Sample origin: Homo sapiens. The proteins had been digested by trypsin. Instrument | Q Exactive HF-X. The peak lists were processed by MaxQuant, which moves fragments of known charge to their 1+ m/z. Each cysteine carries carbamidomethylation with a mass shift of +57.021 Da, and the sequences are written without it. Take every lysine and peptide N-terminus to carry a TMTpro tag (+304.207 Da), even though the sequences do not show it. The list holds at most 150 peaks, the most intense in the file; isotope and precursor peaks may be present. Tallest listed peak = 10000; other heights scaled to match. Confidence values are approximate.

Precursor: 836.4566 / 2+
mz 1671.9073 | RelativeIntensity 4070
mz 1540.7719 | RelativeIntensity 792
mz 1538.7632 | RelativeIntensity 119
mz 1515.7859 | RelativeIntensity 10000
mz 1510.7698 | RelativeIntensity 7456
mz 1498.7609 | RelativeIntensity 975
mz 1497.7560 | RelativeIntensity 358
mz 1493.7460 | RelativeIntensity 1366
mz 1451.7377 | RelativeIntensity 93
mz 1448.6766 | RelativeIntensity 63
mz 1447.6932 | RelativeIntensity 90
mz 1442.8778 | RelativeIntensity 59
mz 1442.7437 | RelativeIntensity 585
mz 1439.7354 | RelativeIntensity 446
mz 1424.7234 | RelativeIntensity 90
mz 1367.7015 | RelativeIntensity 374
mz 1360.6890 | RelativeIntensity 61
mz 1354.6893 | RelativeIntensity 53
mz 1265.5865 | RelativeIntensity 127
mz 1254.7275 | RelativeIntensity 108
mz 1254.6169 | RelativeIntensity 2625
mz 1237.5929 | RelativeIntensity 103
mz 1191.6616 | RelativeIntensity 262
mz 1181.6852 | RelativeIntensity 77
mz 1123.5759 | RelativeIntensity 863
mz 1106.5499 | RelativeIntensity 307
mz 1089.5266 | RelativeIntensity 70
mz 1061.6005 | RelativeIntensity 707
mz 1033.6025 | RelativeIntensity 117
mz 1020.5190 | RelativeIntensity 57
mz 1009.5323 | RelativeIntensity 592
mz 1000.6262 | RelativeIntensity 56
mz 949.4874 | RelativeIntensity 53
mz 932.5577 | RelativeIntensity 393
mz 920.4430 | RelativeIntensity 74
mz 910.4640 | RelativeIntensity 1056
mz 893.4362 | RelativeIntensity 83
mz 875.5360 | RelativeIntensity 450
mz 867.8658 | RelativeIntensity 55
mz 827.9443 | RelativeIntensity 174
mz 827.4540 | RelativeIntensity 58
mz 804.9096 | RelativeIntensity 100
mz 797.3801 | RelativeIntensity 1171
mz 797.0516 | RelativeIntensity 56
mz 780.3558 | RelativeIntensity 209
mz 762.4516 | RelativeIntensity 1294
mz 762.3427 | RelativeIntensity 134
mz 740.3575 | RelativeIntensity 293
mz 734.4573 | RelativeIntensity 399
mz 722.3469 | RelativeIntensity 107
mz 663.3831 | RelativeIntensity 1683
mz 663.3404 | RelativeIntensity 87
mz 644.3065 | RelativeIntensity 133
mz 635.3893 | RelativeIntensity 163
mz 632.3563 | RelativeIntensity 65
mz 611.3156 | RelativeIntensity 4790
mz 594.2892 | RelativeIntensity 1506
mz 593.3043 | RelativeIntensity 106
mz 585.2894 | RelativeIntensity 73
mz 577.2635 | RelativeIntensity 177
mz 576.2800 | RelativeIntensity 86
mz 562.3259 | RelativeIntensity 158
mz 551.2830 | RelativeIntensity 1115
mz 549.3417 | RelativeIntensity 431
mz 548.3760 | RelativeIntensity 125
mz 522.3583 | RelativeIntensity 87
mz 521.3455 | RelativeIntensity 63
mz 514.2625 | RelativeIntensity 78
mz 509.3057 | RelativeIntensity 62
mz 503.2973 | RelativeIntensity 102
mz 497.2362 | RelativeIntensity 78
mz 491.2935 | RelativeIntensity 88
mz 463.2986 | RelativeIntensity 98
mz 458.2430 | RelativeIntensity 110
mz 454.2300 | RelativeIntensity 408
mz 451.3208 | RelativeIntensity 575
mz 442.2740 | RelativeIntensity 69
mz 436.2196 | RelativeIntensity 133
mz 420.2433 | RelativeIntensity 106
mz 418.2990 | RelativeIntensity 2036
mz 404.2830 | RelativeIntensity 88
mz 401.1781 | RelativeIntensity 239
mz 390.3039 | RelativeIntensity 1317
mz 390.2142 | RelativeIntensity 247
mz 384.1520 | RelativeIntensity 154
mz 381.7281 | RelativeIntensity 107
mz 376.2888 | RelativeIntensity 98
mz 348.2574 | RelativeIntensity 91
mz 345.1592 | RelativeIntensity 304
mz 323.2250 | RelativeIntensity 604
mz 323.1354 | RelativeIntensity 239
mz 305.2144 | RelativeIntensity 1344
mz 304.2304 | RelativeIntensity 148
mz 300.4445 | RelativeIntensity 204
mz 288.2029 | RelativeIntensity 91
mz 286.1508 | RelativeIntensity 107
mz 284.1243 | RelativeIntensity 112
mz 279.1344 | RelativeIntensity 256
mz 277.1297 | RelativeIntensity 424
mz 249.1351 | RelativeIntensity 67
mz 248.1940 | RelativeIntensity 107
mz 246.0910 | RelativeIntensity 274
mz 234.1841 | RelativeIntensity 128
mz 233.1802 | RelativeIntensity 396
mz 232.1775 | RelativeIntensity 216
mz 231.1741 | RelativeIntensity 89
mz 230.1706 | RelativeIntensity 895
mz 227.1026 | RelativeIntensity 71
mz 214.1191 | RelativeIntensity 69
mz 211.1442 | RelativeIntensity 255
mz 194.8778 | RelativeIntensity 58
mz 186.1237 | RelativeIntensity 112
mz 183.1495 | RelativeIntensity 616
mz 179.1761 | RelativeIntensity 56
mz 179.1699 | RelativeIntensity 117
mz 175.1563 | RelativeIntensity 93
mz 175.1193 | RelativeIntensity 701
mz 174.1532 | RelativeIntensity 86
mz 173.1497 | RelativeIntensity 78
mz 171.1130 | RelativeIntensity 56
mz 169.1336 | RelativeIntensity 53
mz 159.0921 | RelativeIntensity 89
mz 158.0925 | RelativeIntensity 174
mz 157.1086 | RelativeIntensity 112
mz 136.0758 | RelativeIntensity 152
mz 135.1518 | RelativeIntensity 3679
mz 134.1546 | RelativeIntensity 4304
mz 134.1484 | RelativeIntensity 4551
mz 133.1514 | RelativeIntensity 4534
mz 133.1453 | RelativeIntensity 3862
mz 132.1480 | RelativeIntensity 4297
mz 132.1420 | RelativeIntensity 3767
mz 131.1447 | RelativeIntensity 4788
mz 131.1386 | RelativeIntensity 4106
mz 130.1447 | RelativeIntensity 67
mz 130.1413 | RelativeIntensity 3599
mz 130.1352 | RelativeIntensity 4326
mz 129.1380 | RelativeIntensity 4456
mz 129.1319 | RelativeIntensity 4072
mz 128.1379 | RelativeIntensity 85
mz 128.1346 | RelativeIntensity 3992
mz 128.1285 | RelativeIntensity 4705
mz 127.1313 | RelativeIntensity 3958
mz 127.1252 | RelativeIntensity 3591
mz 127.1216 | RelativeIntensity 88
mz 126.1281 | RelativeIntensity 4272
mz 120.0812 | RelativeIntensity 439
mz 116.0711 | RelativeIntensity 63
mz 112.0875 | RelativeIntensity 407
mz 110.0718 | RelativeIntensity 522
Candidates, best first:
* IMNVIGEPID(-18.01)ER, probability 55%
* IMNVIGEPIDE(-18.01)R, probability 30%
From protein: ATP synthase F(1) complex subunit beta, mitochondrial (ATP5F1B, P06576)
Organism: Homo sapiens
Peak identities, taking the likeliest candidate: 611.3156 = y5; 131.1447 = tag reporter; 128.1285 = tag reporter; 134.1484 = tag reporter; 133.1514 = tag reporter; 129.1380 = tag reporter; 130.1352 = tag reporter; 134.1546 = tag reporter; 132.1480 = tag reporter; 126.1281 = tag reporter; 131.1386 = tag reporter; 129.1319 = tag reporter; 1671.9073 = p; 128.1346 = tag reporter; 127.1313 = tag reporter; 133.1453 = tag reporter; 132.1420 = tag reporter; 135.1518 = tag reporter; 130.1413 = tag reporter; 127.1252 = tag reporter; 1254.6169 = y11; 418.2990 = b1; 663.3831 = b3; 594.2892 = y5-NH3; 305.2144 = cleaved tag; 390.3039 = a1; 762.4516 = b4; 797.3801 = y7; 910.4640 = y8; 1123.5759 = y10; 1061.6005 = b7; 175.1193 = y1; 1009.5323 = y9; 875.5360 = b5; 549.3417 = b2; 112.0875 = imm. R-NH3; 734.4573 = a4; 932.5577 = b6; 1106.5499 = y10-NH3; 345.1592 = internal MNV; 740.3575 = y6; 401.1781 = y3; 780.3558 = y7-NH3; 827.9443 = p-NH3²⁺; 158.0925 = y1-NH3; 635.3893 = a3; 384.1520 = y3-NH3; 1033.6025 = a7; 157.1086 = y1-H2O; 284.1243 = internal GEP; 458.2430 = internal MNVI; 286.1508 = y2-H2O; 722.3469 = y6-H2O; 593.3043 = y5-H2O; 1237.5929 = y11-NH3; 127.1216 = tag reporter; 128.1379 = tag reporter; 893.4362 = y8-NH3; 497.2362 = y4-NH3; 514.2625 = y4; 130.1447 = tag reporter; 521.3455 = a2; 827.4540 = p-H2O²⁺